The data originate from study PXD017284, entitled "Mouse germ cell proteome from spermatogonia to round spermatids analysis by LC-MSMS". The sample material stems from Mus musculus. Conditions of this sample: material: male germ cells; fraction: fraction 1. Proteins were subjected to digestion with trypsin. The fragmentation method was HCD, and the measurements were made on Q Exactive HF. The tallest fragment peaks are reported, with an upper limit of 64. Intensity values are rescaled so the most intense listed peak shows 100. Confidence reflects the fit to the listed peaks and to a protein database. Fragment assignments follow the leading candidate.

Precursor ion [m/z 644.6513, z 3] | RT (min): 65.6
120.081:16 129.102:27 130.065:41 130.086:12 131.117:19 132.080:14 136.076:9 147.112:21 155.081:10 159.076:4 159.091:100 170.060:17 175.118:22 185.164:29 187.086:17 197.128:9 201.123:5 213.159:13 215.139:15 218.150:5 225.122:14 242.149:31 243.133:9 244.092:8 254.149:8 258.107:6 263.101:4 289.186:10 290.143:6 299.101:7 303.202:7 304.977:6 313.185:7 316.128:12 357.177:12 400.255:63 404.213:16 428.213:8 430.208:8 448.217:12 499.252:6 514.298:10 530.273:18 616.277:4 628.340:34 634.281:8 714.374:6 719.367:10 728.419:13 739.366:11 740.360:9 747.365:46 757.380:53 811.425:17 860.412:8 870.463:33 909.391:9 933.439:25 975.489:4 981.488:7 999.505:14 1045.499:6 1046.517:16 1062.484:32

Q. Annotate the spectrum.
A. 159.091 (imm W), 400.255 (y4), 757.380 (y7), 747.365 (b7), 628.340 (y6), 870.463 (y8), 1062.484 (b9), 129.102 (y1-H2O), 933.439 (b8), 147.112 (y1), 120.081 (imm F), 215.139 (internal EI-CO), 999.505 (y9), 225.122 (internal EI-H2O), 357.177 (internal IEN), 316.128 (internal WE), 448.217 (b4), 130.086 (y1-NH3), 739.366 (y7-H2O), 155.081 (internal PG), 719.367 (a7), 514.298 (y5), 740.360 (y7-NH3), 243.133 (internal EI), 244.092 (internal EN), 430.208 (b4-H2O), 254.149 (internal PGV), 634.281 (b6), 981.488 (y9-H2O), 303.202 (y3), 263.101 (internal FN(+0.98))

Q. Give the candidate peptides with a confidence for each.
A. KGFN(+0.98)EGLWEIENNPGVK - 95%